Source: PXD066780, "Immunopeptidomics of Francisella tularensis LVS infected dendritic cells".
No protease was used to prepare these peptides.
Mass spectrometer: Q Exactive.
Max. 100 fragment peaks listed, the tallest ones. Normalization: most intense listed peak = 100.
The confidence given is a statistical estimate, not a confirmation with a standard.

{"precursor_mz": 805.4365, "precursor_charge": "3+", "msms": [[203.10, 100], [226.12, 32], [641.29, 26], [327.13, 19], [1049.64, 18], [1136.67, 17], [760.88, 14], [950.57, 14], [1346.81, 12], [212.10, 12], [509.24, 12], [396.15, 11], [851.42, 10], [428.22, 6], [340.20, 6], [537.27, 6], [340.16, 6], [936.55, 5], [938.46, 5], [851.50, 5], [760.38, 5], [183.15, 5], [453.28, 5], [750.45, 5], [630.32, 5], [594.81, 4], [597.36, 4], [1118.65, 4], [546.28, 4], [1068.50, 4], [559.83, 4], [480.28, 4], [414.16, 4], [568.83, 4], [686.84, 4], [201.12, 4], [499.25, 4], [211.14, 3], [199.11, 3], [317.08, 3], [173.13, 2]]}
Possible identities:
- LPNKPTVTVVSPLPNDSINPQPS - 90%
Modifications: none | Elemental formula: C107H176N28O35 | Calculated mass: 2413.2853 Da | Share of listed intensity explained: 79% | Bond coverage: 10 of 22 | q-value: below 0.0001 | Protein: Protein EVI2B (Evi2b, Q8VD58) | Observed mass: 2413.288 Da | Residues the ladder does not order: L1-P2, N3-K4, P5-V7, P12-L13, P14-N19, P20-Q21, P22-S23
Fragment ions:
y2: 203.10
y4: 428.22
y10: 1068.50
b2: 211.14
b4: 453.28
b7: 750.45
b8: 851.50
b9: 950.57
b10: 1049.64
b11: 1136.67
b11++: 568.83
b13: 1346.81
b11-H2O: 1118.65
b11-H2O++: 559.83
a2: 183.15
internal TV-CO: 173.13
internal PT: 199.11
internal TV: 201.12
internal PN: 212.10
internal PQ: 226.12
internal PND: 327.13
internal NPQ: 340.16
internal PNK: 340.20
internal PNDS: 414.16
internal PLPND: 537.27
internal PTVTVV: 597.36
internal PNDSIN: 641.29